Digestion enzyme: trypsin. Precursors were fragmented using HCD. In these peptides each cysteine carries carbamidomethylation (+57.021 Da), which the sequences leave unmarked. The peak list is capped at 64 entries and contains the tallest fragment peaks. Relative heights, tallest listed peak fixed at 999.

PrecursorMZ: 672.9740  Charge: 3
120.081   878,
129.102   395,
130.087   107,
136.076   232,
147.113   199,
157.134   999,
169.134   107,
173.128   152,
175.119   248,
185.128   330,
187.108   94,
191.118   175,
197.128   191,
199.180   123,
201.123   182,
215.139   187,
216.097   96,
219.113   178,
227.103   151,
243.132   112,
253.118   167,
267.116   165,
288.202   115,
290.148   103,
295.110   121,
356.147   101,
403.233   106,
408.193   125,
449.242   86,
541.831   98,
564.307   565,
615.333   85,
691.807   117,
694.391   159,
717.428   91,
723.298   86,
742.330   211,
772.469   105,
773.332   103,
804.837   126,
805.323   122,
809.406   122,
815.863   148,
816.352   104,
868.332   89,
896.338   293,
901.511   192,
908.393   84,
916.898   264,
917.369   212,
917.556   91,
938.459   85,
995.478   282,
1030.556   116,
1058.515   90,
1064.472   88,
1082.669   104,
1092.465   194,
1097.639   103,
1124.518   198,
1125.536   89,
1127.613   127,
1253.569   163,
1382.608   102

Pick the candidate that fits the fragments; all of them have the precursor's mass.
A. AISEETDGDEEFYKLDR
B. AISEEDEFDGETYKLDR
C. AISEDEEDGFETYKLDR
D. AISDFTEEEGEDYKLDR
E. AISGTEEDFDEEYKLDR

D, i.e. AISDFTEEEGEDYKLDR. b and y ions matched in the spectrum: 6 for A, 6 for B, 6 for C, 15 for D and 6 for E.

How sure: near certain
Peak annotations:
* 175.119 = y1+ +R
* 290.148 = y2+ +D
* 403.233 = y3+ +L
* 694.391 = y5+ +YK
* 809.406 = y6+ +D
* 938.459 = y7+ +E
* 995.478 = y8+ +G
* 1124.518 = y9+ +E
* 1253.569 = y10+ +E
* 1382.608 = y11+ +E
* 691.807 = y11++
* 742.330 = y12++ +T
* 815.863 = y13++ +F
* 916.898 = y15++ +SD
* 185.128 = b2+ +AI
* 908.393 = y15-NH3++
* 157.134 = a2+
* 173.128 = internal IS-CO
* 201.123 = internal IS
* 120.081 = imm F
* 136.076 = imm Y